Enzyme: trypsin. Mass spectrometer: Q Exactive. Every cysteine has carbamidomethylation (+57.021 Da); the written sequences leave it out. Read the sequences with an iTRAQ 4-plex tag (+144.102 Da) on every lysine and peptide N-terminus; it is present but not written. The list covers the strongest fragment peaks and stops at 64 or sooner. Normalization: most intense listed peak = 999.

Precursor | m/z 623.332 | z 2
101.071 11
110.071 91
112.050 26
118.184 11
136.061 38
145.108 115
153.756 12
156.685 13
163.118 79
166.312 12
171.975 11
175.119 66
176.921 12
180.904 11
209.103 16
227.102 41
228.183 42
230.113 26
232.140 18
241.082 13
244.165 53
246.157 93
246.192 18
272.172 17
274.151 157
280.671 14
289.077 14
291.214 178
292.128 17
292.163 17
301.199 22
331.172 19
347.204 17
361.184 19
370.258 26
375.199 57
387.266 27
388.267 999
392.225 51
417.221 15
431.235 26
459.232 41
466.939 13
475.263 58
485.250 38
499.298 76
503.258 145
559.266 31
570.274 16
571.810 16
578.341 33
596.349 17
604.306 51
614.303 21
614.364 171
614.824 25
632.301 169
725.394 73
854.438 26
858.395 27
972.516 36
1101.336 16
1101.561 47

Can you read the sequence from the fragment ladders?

At charge 2+, a precursor m/z of 623.332 gives a neutral mass of 1244.649 Da.

y-ion series, C-terminus onward, starting at 19.018 (water plus a proton):
y1 291.214: +272.196 = K(+144.10)
y2 388.267: +97.053 = P
y4 614.364: +226.097 = a gap that could be E + P
y(n) 972.516: +358.152 = a gap that this step does not resolve
Last y ion to whole peptide (MH+): 273.14 = E with the terminal +144.10

Reading from the N-terminal end, the b series starts at a proton (1.007):
b1 274.151: +273.144 = E with the terminal +144.10
b2 375.199: +101.048 = T
b3 503.258: +128.059 = Q
b4 632.301: +129.043 = E
b6 858.395: +226.094 = a gap that could be E + P
What is left from the last b ion to MH+ less water: 369.25 = a gap that could be K(+144.10) + P

What the steps support is ETQE<gap 226.094>PK; they leave the rest open.

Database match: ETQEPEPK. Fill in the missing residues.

226.094 Da is PE, whose residues add up to 226.095.
The peptide's calculated mass is 1244.649 Da.

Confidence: 0.99
Interpreted peaks:
- Imm-Q, 101.071
- cleaved tag, 145.108
- int(EP), 227.102
- int(TQ), 230.113
- a1, 246.157
- b1, 274.151
- y1, 291.214
- a2, 347.204
- y2-H2O, 370.258
- b2, 375.199
- y2, 388.267
- a3, 475.263
- b3-H2O, 485.250
- y3-H2O, 499.298
- b3, 503.258
- y4-H2O, 596.349
- a4, 604.306
- y4, 614.364
- parent-NH3++, 614.824
- b4, 632.301
- y5-H2O, 725.394
- y6-NH3, 854.438
- b6, 858.395
- y7, 972.516